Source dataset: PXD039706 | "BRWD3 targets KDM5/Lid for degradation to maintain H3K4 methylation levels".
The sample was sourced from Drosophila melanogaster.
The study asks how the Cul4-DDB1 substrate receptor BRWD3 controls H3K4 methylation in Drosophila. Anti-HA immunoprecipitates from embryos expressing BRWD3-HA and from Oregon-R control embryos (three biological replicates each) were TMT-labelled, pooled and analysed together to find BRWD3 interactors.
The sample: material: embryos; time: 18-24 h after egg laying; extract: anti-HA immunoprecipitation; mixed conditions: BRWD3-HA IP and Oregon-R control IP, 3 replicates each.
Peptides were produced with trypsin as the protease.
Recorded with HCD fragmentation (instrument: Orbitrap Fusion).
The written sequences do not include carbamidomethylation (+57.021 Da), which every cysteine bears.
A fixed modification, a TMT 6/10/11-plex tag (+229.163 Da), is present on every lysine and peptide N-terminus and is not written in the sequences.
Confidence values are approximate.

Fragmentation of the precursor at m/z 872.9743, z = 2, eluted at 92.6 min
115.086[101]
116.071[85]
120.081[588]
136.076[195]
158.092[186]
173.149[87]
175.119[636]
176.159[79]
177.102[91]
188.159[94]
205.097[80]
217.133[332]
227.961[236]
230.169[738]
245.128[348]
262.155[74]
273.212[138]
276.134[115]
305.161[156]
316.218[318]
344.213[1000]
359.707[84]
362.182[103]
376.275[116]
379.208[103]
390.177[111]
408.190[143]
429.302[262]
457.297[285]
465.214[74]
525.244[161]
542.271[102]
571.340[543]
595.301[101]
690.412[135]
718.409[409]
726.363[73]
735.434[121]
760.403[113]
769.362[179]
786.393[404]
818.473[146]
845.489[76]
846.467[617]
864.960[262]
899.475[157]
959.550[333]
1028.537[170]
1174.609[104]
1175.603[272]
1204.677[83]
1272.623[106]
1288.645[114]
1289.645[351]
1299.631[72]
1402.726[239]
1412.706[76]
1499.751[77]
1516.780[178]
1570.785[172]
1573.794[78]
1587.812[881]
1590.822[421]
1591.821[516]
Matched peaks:
- y1, 175.119
- y3, 379.208
- y4, 542.271
- y6, 786.393
- y7, 899.475
- y9, 1174.609
- y10, 1288.645
- b1, 344.213
- b2, 457.297
- b3, 571.340
- b4, 718.409
- b5, 846.467
- b6, 959.550
- y1-17, 158.092
- y2-17, 305.161
- y3-17, 362.182
- y4-17, 525.244
- y6-17, 769.362
- a1, 316.218
- a2, 429.302
- a4, 690.412
- a5, 818.473
- GF-28 internal, 177.102
- GF internal, 205.097
- PF-28 internal, 217.133
- PF internal, 245.128
- FQ internal, 276.134
- NFQ internal, 390.177
- PFY internal, 408.190
- PFYG internal, 465.214
- imm F, 120.081
- imm Y, 136.076
- tag ion, 230.169
Best match: NLNFQLPFYGFR, 99%
Mods: only the fixed ones; Formula: C82[13C]4H122N19[15N]O19; Bond coverage: 9 of 11; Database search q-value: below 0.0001; Source protein: Protein mesh (mesh, Q0KHY3); Neutral mass: 1743.934 Da